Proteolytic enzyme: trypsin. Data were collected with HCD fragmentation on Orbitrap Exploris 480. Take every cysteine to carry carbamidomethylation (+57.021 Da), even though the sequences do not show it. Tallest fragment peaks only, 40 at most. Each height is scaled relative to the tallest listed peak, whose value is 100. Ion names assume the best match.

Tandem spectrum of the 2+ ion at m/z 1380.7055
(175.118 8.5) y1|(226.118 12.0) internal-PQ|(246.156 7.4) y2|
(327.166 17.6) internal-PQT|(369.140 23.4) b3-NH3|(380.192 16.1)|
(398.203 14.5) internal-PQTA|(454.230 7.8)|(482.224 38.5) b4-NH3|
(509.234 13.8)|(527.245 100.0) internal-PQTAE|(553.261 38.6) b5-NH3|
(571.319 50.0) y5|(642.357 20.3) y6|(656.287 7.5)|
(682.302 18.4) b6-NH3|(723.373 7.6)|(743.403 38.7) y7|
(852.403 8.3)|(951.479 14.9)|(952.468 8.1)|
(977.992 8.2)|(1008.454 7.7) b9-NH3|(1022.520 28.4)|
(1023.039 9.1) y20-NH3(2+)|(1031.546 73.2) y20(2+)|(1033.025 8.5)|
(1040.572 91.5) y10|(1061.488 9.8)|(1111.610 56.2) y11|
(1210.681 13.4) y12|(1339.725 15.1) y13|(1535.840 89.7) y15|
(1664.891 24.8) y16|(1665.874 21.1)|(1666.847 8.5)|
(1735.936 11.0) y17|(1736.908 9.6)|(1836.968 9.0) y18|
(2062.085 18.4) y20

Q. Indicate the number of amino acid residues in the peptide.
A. Peptide length = 26 residues.

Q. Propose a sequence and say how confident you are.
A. QQELAEPQTAEPVEVAPTVTAPVEAR
Reliability: firm

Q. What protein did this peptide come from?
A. SPOR domain-containing protein (DWX27_06445, A0A3E4ILP4, Bacteroides intestinalis), residues 36 to 61.